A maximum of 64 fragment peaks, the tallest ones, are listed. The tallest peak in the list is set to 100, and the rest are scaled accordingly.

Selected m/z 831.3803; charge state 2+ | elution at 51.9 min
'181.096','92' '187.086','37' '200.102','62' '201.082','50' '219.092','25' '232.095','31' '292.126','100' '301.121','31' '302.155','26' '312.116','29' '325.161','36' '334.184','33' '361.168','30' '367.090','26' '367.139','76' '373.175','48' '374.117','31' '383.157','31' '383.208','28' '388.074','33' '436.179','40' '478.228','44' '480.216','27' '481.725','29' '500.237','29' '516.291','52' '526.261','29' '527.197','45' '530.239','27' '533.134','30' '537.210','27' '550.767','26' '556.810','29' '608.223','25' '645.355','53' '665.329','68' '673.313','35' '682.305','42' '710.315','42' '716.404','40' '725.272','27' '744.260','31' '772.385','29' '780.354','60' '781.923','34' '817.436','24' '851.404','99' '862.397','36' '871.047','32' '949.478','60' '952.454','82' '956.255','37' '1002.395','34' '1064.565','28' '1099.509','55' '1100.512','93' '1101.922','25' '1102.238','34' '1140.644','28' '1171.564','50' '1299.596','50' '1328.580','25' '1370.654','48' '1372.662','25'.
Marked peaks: y5 at 665.329, y6 +D at 780.354, y7 +A at 851.404, y8 +T at 952.454, y9 +F at 1099.509, y11 +EA at 1299.596, y12 +A at 1370.654, b2 +YQ at 292.126, b6 at 710.315
Proposed peptide: YQAEAFTADFQQSR
Probability: 0.99
Other candidates: -
Mods: none
Elemental formula: C73H104N20O25
Bond coverage: 7 of 13
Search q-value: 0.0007
Observed mass: 1660.746 Da
Specificity: one end was not made by the enzyme
Order not shown by the fragments: Y1-Q2, E4-A5, F10-R14

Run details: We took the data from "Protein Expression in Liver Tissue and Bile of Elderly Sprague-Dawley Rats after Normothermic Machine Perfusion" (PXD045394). Biological source: Rattus norvegicus. Recorded for this sample: strain: Sprague-Dawley; material: liver tissue. For digestion, trypsin was used. Run on impact II.